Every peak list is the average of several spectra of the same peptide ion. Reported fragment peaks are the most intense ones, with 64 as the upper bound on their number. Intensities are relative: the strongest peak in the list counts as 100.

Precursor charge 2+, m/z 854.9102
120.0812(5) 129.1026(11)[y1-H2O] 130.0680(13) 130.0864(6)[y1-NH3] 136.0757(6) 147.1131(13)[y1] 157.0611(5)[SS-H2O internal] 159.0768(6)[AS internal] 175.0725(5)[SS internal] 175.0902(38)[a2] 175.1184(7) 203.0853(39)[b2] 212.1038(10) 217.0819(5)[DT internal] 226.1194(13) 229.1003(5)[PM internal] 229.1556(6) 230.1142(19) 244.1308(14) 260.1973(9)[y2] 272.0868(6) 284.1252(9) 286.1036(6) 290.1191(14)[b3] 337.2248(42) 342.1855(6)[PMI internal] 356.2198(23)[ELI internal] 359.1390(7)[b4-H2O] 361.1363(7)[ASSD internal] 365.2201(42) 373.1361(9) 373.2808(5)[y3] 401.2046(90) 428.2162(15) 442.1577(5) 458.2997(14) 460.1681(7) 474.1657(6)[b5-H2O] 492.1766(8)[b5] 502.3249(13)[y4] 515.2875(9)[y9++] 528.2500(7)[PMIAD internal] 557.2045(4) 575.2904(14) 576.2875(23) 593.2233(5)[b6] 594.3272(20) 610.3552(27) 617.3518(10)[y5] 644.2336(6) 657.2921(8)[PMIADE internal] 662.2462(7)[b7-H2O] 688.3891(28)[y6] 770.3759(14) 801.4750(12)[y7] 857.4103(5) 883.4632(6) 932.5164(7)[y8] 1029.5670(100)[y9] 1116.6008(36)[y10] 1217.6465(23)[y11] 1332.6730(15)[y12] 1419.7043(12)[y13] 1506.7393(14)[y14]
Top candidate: MASSDTSPMIADELIK [almost certain, 99%]
Modified residues: none | Chemical formula: C71H121N17O27S2 | Calculated monoisotopic mass: 1707.8059 Da | Backbone bonds with an ion: 14 of 15 | Order not fixed by the main ion series: M1-A2

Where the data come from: Species: Escherichia coli. The experiment used HCD for fragmentation.